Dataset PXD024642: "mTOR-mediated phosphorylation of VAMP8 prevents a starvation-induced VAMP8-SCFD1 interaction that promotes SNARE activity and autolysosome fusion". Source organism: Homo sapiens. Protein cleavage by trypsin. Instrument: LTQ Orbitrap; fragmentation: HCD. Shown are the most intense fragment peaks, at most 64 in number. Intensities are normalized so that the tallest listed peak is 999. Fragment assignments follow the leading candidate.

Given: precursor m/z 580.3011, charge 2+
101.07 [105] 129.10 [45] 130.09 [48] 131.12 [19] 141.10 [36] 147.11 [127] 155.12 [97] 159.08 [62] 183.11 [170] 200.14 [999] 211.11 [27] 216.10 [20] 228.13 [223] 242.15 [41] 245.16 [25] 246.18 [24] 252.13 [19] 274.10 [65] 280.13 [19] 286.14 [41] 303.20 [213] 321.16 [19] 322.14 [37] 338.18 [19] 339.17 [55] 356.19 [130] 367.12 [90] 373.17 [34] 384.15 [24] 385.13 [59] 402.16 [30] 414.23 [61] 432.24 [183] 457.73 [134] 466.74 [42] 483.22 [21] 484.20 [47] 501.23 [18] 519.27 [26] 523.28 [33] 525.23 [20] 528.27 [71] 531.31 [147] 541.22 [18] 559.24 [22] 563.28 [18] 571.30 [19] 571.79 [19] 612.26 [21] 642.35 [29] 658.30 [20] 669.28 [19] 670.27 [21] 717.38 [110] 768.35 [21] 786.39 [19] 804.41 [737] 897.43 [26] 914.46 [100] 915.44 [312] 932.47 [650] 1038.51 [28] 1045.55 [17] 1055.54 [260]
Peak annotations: y1 +K 147.11; y2 +V 246.18; y3 +G 303.20; y4 +E 432.24; y5 +V 531.31; y6 +E[Carbamidomethyl] 717.38; y7 +S 804.41; y8 +Q 932.47; y8^2+ 466.74; y9 +L 1045.55; y9^2+ 523.28; b2 +NL 228.13; b3 +Q 356.19; y1-H2O 129.10; y1-NH3 130.09; y4-H2O 414.23; y7-H2O 786.39; y8-H2O 914.46; y8-NH3 915.44; y8-H2O^2+ 457.73; b2-NH3 211.11; b3-H2O 338.18; b3-NH3 339.17; b5-NH3 612.26; a2 200.14; prec-H2O^2+ 571.30; prec-NH3^2+ 571.79; internal QS 216.10; internal LQ 242.15; internal SE[Carbamidomethyl] 274.10; internal E[Carbamidomethyl]V 286.14; internal SE[Carbamidomethyl]V 373.17; internal QSE[Carbamidomethyl]-H2O 384.15; internal QSE[Carbamidomethyl] 402.16; internal QSE[Carbamidomethyl]V 501.23; Q immonium 101.07
Peptide call: NLQSE[Carbamidomethyl]VEGVK [0.75]
Neutral mass: 1158.588 Da